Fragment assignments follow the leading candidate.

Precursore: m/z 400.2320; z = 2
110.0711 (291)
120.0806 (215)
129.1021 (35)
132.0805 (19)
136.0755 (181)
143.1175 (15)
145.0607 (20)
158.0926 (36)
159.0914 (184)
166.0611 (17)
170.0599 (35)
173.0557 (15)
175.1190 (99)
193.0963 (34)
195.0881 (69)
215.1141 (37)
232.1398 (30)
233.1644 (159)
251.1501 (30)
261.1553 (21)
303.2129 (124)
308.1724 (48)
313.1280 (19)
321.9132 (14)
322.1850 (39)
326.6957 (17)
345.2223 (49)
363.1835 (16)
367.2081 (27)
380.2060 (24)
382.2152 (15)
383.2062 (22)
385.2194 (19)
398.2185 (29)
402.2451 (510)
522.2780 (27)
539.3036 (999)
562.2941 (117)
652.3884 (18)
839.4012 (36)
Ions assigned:
175.1190,y1 +R
232.1398,y2 +G
345.2223,y3 +I
402.2451,y4 +G
539.3036,y5 +H
652.3884,y6 +I
326.6957,y6²⁺
261.1553,b2 +FI
398.2185,b3 +H
158.0926,y1-NH3
215.1141,y2-NH3
385.2194,y4-NH3
522.2780,y5-NH3
380.2060,b3-H2O
233.1644,a2
195.0881,internal HG
251.1501,internal IH
308.1724,internal IHG
110.0711,H immonium
120.0806,F immonium
Peptide matches:
#1 FIHGIGR (99%)
PTMs: none; Backbone bonds with an ion: 6 of 6; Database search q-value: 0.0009; Precursor neutral mass: 798.449 Da

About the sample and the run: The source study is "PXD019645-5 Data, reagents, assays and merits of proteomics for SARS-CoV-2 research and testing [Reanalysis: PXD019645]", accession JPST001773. Deep-scale proteomes of cell line models used in SARS-CoV-2 research (Calu-3, Caco-2, ACE2-transfected A549, Vero E6) and proteome changes upon viral infection of Vero E6 cells, reanalysed here. Enzyme used for proteolysis: trypsin. Source instrument: Orbitrap Fusion Lumos.